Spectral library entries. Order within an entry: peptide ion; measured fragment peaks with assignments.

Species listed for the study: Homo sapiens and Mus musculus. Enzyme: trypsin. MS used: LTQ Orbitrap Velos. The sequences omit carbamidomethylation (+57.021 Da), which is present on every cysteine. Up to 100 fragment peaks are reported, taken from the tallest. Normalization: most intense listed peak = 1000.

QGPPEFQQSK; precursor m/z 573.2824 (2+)
- 101.071,484 a(1)+
- 102.055,174 imm. E
- 115.087,81
- 116.071,68
- 120.081,153 imm. F
- 127.087,540 int(GP-CO)
- 128.071,90
- 129.066,179
- 129.102,610 y(1)-H2O+
- 130.086,305 y(1)-NH3+
- 140.082,240
- 141.066,147
- 141.102,87
- 143.081,97
- 143.118,314
- 147.113,379 y(1)+
- 155.081,257 int(GP)
- 158.092,245 a(2)+
- 159.076,98
- 168.077,956 b(2)-H2O+
- 169.061,196 b(2)-NH3+
- 171.076,271
- 171.113,97
- 175.119,378
- 185.092,66
- 186.087,347 b(2)+
- 186.124,156
- 188.103,113 int(QS-CO)
- 195.113,195 int(PP)
- 199.108,65 int(PE-CO)
- 212.103,61
- 213.087,71
- 214.155,122
- 215.536,203
- 216.098,249 int(QS)
- 216.134,128 y(2)-H2O+
- 224.103,83
- 226.118,59
- 227.102,358 int(PE)
- 234.145,472 y(2)+
- 238.119,97
- 240.098,93
- 242.113,155
- 242.150,77
- 244.093,92
- 257.124,104 int(QQ)
- 258.108,59
- 258.145,75
- 266.113,754 b(3)-NH3+
- 274.187,561
- 276.134,141 int(FQ)
- 283.140,200 b(3)+
- 296.160,87
- 300.156,61
- 317.192,70
- 324.155,283 int(PPE)
- 335.171,161
- 344.193,109 y(3)-H2O+
- 345.177,250 y(3)-NH3+
- 355.161,61
- 362.203,224 y(3)+
- 363.166,122 b(4)-NH3+
- 374.171,106 int(PEF)
- 388.218,857
- 404.192,86 int(FQQ)
- 432.216,173 y(7)++
- 455.225,89
- 464.214,69
- 471.223,107 int(PPEF)
- 472.251,136 y(4)-H2O+
- 473.236,231 y(4)-NH3+
- 474.231,166
- 480.742,311 y(8)++
- 483.183,105
- 490.261,89 y(4)+
- 491.224,138 b(5)-H2O+
- 492.208,125 b(5)-NH3+
- 502.228,61 int(PEFQ)
- 513.255,69
- 546.994,120
- 547.242,64
- 557.267,79
- 564.276,194 prec-H2O++
- 595.266,76
- 599.282,66 int(PPEFQ)
- 610.296,74
- 614.289,85
- 637.330,449 y(5)+
- 638.293,109 b(6)-H2O+
- 679.351,106
- 727.342,100 int(PPEFQQ)
- 748.361,106 y(6)-H2O+
- 766.371,196 y(6)+
- 863.424,1000 y(7)+
- 894.409,67 b(8)-H2O+
- 895.329,63
- 904.435,74
- 932.457,113
- 960.477,366 y(8)+
- 1017.496,116 y(9)+
Confidence in the match: almost certain

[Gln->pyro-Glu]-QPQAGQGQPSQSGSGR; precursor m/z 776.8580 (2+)
- 101.071,104 imm. Q
- 110.674,22
- 115.669,21
- 129.022,17
- 129.066,27 int(AG)
- 134.640,20
- 143.585,20
- 158.591,19
- 167.118,22
- 172.108,26 int(QA-CO)
- 172.489,20
- 175.119,23 y(1)+
- 181.097,38 a(2)+
- 186.087,92 int(GQ)
- 191.081,39 b(2)-H2O+
- 200.103,67 int(QA)
- 209.092,54 b(2)+
- 221.317,26
- 232.140,65 y(2)+
- 245.750,18
- 255.133,20
- 257.124,83 int(QAG)
- 260.135,22
- 296.135,32
- 306.837,23
- 307.388,21
- 314.146,74 int(QGQ)
- 319.173,27 y(3)+
- 320.124,31 b(3)-NH3+
- 321.532,21
- 336.130,23
- 337.150,1000 b(3)+
- 343.607,22
- 347.396,20
- 354.141,43
- 366.159,20
- 367.172,22
- 376.194,96 y(4)+
- 380.192,44 a(4)+
- 385.183,56 int(QAGQ)
- 390.177,27 b(4)-H2O+
- 408.152,19
- 408.187,283 b(4)+
- 420.187,33
- 425.178,40
- 428.323,20
- 442.204,40
- 463.226,134 y(5)+
- 463.242,24
- 465.209,223 b(5)+
- 482.235,75 int(PQAGQ)
- 535.226,30
- 555.684,24
- 574.257,32 y(6)-NH3+
- 591.284,57 y(6)+
- 593.267,73 b(6)+
- 632.278,22 b(7)-H2O+
- 649.305,25
- 650.288,129 b(7)+
- 678.315,37 y(7)+
- 758.341,39 y(8)-NH3+
- 791.498,22
- 894.632,24
- 903.426,63 y(9)+
- 943.417,41 y(10)-NH3+
- 960.448,272 y(10)+
- 970.296,22
- 1007.492,24
- 1072.482,27 b(11)-H2O+
- 1088.505,58 y(11)+
- 1145.527,115 y(12)+
- 1217.572,25
Confidence in the match: almost certain